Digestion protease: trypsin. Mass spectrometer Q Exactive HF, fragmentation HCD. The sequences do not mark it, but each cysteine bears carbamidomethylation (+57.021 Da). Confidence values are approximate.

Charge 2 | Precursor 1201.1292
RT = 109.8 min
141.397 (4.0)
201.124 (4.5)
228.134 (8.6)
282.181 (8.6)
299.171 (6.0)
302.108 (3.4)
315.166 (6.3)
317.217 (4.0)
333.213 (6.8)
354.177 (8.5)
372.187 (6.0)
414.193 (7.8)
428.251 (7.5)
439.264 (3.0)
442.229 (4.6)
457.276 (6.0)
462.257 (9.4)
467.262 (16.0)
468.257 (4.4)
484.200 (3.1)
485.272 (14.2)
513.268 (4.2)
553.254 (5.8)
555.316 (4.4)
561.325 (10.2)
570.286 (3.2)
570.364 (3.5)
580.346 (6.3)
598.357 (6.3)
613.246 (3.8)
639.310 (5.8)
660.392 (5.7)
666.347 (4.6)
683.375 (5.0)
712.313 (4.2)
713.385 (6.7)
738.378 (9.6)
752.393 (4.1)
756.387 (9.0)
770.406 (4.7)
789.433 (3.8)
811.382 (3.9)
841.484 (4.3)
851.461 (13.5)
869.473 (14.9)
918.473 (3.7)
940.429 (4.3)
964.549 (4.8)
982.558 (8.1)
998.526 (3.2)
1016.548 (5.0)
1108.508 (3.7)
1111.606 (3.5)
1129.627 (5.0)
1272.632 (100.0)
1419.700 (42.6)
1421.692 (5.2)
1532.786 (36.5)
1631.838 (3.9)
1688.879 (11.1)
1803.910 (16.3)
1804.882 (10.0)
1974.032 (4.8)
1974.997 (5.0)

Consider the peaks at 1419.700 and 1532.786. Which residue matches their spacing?
Between the peaks lies a gap of 113.086, matching leucine or isoleucine (L/I), for which the residue mass is 113.084.

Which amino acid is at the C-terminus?
Lysine [K].

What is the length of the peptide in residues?
Residues: 22.

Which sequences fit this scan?
1. ISVQGIDGVLFPQEEEVVESVK (almost certain, 99%)

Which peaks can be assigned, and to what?
201.12 -> b2; 228.13 -> internal VQ; 282.18 -> b3-H2O; 299.17 -> internal QGI; 315.17 -> internal SVQ; 333.21 -> y3; 372.19 -> internal SVQG; 428.25 -> b4; 457.28 -> a5; 462.26 -> y4; 467.26 -> b5-H2O; 485.27 -> b5; 561.33 -> y5; 570.36 -> a6; 580.35 -> b6-H2O; 598.36 -> b6; 613.25 -> internal PQEEE; 660.39 -> y6; 712.31 -> internal PQEEEV; 713.39 -> b7; 752.39 -> b8-H2O; 770.41 -> b8; 789.43 -> y7; 841.48 -> a9; 851.46 -> b9-H2O; 869.47 -> b9; 918.47 -> y8; 964.55 -> b10-H2O; 982.56 -> b10; 1111.61 -> b11-H2O; 1129.63 -> b11; 1272.63 -> y11; 1419.70 -> y12; 1532.79 -> y13; 1631.84 -> y14; 1688.88 -> y15; 1803.91 -> y16

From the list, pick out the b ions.
b2, b4, b5, b6, b7, b8, b9, b10 and b11.

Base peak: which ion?
The ion y11 gives the peak at m/z 1272.632; it corresponds to the last 11 residues (PQEEEVVESVK), charge 1+.